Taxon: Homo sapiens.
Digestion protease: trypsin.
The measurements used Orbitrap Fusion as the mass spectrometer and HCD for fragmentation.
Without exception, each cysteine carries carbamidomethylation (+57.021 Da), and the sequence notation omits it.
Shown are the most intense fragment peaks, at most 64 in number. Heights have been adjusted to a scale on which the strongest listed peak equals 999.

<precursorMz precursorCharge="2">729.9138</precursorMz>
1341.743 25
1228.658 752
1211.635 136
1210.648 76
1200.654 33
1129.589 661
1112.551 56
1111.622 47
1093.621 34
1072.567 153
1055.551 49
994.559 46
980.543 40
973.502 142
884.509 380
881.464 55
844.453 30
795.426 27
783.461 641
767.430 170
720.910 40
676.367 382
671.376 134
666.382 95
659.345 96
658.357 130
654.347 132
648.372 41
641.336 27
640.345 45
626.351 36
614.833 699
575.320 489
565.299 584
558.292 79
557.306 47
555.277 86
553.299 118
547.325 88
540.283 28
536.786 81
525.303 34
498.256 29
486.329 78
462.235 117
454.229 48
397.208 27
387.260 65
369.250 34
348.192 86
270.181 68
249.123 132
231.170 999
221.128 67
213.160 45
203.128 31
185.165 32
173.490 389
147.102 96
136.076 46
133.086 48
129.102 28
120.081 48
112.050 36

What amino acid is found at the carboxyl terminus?
V = valine.

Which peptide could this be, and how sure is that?
  TFVNITPAEVGVLV (99%)

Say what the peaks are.
231.170 is y(2) +LV; 387.260 is y(4) +GV; 486.329 is y(5) +V; 783.461 is y(8) +PAE; 884.509 is y(9) +T; 249.123 is b(2) +TF; 348.192 is b(3) +V; 462.235 is b(4) +N; 575.320 is b(5) +I; 676.367 is b(6) +T; 844.453 is b(8) +PA; 973.502 is b(9) +E; 1072.567 is b(10) +V; 1129.589 is b(11) +G; 1228.658 is b(12) +V; 1341.743 is b(13) +L; 213.160 is y(2)-H2O; 369.250 is y(4)-H2O; 1093.621 is y(11)-H2O; 557.306 is b(5)-H2O; 558.292 is b(5)-NH3; 658.357 is b(6)-H2O; 659.345 is b(6)-NH3; 1055.551 is b(10)-NH3; 1210.648 is b(12)-H2O; 1211.635 is b(12)-NH3; 221.128 is a(2); 547.325 is a(5); 648.372 is a(6); 1200.654 is a(12); 720.910 is prec-H2O 2+; 270.181 is internal GVL; 397.208 is internal PAEV; 454.229 is internal PAEVG; 553.299 is internal PAEVGV; 120.081 is imm F

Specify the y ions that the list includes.
y2, y4, y5, y8 and y9.